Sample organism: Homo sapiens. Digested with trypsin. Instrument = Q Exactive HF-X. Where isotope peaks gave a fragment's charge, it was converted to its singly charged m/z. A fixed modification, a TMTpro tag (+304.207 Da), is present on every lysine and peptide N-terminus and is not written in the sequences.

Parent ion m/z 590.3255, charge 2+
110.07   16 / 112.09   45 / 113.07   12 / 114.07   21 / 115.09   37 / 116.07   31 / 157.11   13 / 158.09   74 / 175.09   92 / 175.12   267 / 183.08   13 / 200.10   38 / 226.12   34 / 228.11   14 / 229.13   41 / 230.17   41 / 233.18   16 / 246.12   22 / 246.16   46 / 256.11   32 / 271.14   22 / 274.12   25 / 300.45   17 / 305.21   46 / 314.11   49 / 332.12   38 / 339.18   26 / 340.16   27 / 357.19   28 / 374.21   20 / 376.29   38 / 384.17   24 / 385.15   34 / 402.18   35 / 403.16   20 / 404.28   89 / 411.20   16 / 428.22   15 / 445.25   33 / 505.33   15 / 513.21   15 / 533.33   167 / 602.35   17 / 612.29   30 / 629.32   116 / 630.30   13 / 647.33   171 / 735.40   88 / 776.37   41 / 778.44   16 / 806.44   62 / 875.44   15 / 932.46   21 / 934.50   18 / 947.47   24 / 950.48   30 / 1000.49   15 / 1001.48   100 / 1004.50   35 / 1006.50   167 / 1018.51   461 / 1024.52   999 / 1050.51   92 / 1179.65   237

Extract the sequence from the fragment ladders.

The precursor at m/z 590.3255 with charge 2+ has a neutral mass of 1178.636 Da.

Reading the y ions from the C-terminus, with water plus a proton (19.018) as the start:
y1 175.12: +156.10 = R
y2 246.16: +71.04 = A
y3 374.21: +128.05 = Q
y4 445.25: +71.04 = A
y? 647.33: +202.08 = maybe A + M, or C + V, or T + T; order not shown
y? 776.37: +129.04 = E
From the last y ion up to MH+: 403.27 = V with the terminal +304.21

b ions read from the N-terminal end; the starting point is a proton (1.007):
b1 404.28: +403.27 = V with the terminal +304.21
b2 533.33: +129.05 = E
b? 735.40: +202.07 = maybe A + M, or C + V, or D + S; order not shown
b? 806.44: +71.04 = A
b? 934.50: +128.06 = Q
Last b -> MH+ - H2O (whole peptide): 227.13 = maybe A + R, or L/I + N, or Q + V; order not shown

The steps fix VE{202.07}AQAR, where a mass stands for residues that they leave open.

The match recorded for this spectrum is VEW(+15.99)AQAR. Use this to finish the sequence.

202.07 Da is W(+15.99), whose residues add up to 202.074.
Calculated mass 1178.637 Da; observed 1178.636 Da.

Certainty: probable
Interpreted peaks: y(1) = 175.12, parent = 1179.65, y(5) = 647.33, b(2) = 533.33, b(1) = 404.28, b(3) = 735.40, y(1)-NH3 = 158.09, b(4) = 806.44, whole tag = 305.21, y(2) = 246.16, R-NH3 immonium = 112.09, y(6) = 776.37, y(2)-NH3 = 229.13, a(1) = 376.29, internal-W(+15.99)AQ = 402.18, internal-EW(+15.99)A-H2O = 385.15, y(4) = 445.25, y(3)-NH3 = 357.19, internal-AQA = 271.14, internal-EW(+15.99)A = 403.16, y(3) = 374.21, b(5) = 934.50, a(4) = 778.44, y(4)-NH3 = 428.22, a(2) = 505.33, y(1)-H2O = 157.11, y(5)-NH3 = 630.30